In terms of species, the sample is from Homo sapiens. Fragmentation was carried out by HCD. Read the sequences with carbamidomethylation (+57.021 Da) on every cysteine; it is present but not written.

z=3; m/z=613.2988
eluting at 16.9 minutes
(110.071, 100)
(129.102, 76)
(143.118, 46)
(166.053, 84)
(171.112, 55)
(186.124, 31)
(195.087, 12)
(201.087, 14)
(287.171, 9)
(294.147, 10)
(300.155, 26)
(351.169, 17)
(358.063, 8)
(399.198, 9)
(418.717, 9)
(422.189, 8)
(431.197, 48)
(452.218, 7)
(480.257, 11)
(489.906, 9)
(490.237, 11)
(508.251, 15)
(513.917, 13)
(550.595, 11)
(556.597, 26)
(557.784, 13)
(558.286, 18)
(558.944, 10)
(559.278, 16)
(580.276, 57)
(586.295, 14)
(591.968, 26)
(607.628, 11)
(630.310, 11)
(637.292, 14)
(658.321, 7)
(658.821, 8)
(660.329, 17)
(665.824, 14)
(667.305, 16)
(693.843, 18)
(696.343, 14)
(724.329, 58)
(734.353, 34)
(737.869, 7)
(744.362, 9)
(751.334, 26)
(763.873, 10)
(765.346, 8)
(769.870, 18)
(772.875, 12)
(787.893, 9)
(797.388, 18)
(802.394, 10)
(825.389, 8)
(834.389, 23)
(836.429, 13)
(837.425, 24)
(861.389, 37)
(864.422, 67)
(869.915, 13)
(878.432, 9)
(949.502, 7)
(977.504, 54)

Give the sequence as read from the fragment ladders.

The precursor sits at m/z 613.2988 with charge 3+, so the neutral mass is 1836.875 Da.

The y ions, taken from the C-terminus, build up from water plus a proton (19.018):
y1 166.053: +147.035 = M(+15.99)
y2 294.147: +128.094 = K
y3 351.169: +57.022 = G
y4 452.218: +101.049 = T
y? 580.276: +128.058 = maybe Q, or A + G; order not shown
y? 667.305: +87.029 = S
y? 724.329: +57.024 = G
y? 861.389: +137.060 = H
Spacing between the final y ion and MH+: 976.49 = residues left unassigned

The b ladder begins at 1.007 (a proton) and is read from the N-terminus:
b2 171.112: +170.105 = maybe A + V, or G + L/I; order not shown
b3 300.155: +129.043 = E
b5 508.251: +208.096 = maybe A + H; order not shown
b6 637.292: +129.041 = E
b7 751.334: +114.042 = N
b8 864.422: +113.088 = L/I
b9 977.504: +113.082 = L/I

Putting the steps together: [gap 170.105]E[gap 208.096]ENLLHGS[gap 128.058]TGKM(+15.99). This is not a full sequence. I and L are not distinguished.

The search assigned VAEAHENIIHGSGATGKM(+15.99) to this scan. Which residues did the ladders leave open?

170.105: VA, 170.106 by calculation
208.096: AH, 208.096 by calculation
128.058: GA, 128.059 by calculation
Peptide mass: 1836.879 Da (calculated).

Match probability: 0.99
Peak identities: 110.071 = immonium H, 143.118 = a2, 166.053 = y1, 171.112 = b2, 186.124 = int GK, 195.087 = int HG, 201.087 = int AE, 287.171 = y3-CH4SO, 294.147 = y2, 300.155 = b3, 351.169 = y3, 399.198 = y9-CH4SO^2+, 422.189 = y9-H2O^2+, 431.197 = y9^2+, 452.218 = y4, 480.257 = a5, 490.237 = b5-H2O, 508.251 = b5, 556.597 = y16^3+, 557.784 = b10^2+, 580.276 = y6, 586.295 = b11^2+, 591.968 = p-CH4SO^3+, 607.628 = p-NH3^3+, 637.292 = b6, 658.321 = b13^2+, 658.821 = b13^2+ 13C, 660.329 = y8-CH4SO, 665.824 = y13^2+, 667.305 = y7, 693.843 = b14^2+, 724.329 = y8, 734.353 = y14^2+, 737.869 = y15-CH4SO^2+, 744.362 = b15^2+, 751.334 = b7, 763.873 = b16-H2O^2+, 769.870 = y15^2+, 772.875 = b16^2+, 797.388 = y9-CH4SO, 802.394 = y16-CH4SO^2+, 825.389 = y16-H2O^2+, 834.389 = y16^2+, 836.429 = a8, 861.389 = y9, 864.422 = b8, 869.915 = y17^2+, 949.502 = a9, 977.504 = b9